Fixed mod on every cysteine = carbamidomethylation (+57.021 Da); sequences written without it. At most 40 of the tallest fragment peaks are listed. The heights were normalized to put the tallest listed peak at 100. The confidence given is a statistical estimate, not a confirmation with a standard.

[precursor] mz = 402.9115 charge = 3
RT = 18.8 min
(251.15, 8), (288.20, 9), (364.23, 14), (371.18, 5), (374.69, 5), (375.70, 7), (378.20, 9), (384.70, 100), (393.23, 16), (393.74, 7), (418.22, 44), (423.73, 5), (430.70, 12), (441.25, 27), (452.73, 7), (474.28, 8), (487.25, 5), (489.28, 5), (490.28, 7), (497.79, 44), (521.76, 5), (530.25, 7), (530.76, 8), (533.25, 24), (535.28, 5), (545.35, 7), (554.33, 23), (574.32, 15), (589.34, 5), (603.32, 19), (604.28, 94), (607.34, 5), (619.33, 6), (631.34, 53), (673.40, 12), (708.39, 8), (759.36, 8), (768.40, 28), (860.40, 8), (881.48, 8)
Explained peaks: LH internal at 251.15; LLH internal at 364.23; y8-H2O^2 at 375.70; y4 at 378.20; y8^2 at 384.70; y9^2 at 441.25; y10^2 at 497.79; y11^2 at 554.33; y6 at 574.32; y7 at 631.34; y8 at 768.40; y9 at 881.48
Candidate: VILLHGPVGSSK - 99%
Mods: none
Formula: C55H95N15O15
Theoretical neutral mass: 1205.7132 Da
Explained intensity: 49%
Bonds covered: 7 of 11
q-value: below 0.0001
Source protein: PrkA protein (prkA, Q1D060)
Species: Myxococcus xanthus
Order not fixed by the main ion series: P7-V8, G9-K12

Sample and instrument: The origin of the sample is Myxococcus xanthus DK 1622. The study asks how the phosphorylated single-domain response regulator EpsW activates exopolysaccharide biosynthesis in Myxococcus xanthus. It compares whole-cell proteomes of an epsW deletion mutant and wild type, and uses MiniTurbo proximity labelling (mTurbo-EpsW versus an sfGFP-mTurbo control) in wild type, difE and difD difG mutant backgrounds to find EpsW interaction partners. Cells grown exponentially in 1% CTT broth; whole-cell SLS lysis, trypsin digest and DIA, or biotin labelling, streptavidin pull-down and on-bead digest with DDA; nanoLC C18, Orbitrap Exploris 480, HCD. Sample conditions: strain: DK1622 background; material: cells. The digestion used trypsin. Spectra from Orbitrap Exploris 480, fragmentation method HCD.